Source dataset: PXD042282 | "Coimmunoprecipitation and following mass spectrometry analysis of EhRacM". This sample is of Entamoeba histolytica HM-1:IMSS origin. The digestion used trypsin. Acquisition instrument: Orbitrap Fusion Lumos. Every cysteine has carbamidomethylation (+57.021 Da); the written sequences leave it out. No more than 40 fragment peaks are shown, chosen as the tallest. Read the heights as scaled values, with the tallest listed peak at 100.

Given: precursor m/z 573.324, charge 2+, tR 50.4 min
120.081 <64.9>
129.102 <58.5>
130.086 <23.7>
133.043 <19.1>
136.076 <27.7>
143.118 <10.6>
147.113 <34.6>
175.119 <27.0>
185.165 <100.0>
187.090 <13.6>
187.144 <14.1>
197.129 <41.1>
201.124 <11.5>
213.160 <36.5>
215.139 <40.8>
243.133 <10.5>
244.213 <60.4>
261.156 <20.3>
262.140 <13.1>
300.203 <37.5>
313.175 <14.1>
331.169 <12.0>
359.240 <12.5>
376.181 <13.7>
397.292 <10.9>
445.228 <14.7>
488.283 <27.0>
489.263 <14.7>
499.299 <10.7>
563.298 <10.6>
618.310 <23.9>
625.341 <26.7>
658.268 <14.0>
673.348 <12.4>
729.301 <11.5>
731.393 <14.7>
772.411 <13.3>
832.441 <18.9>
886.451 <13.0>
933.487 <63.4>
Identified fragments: 147.113 [y(1) +K], 261.156 [y(2) +N], 376.181 [y(3) +D], 489.263 [y(4) +I], 618.310 [y(5) +E], 731.393 [y(6) +I], 832.441 [y(7) +T], 933.487 [y(8) +T], 213.160 [b(2) +VI], 129.102 [y(1)-H2O], 130.086 [y(1)-NH3], 185.165 [a(2)], 445.228 [internal-TTIE]
What it could be:
  VITTIEIDNK: 0.60
  VLTTIEIDNK: 0.25
  VLTTLEIDNK: 0.10
The sequence fits with Ile and with Leu.